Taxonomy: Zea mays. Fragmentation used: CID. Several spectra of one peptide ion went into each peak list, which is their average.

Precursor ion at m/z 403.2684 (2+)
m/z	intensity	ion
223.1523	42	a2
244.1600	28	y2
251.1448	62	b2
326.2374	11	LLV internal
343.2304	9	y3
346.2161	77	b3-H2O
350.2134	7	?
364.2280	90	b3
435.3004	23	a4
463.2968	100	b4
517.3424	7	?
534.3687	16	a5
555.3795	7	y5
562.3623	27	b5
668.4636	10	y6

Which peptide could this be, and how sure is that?
* HLLVVPK (99%)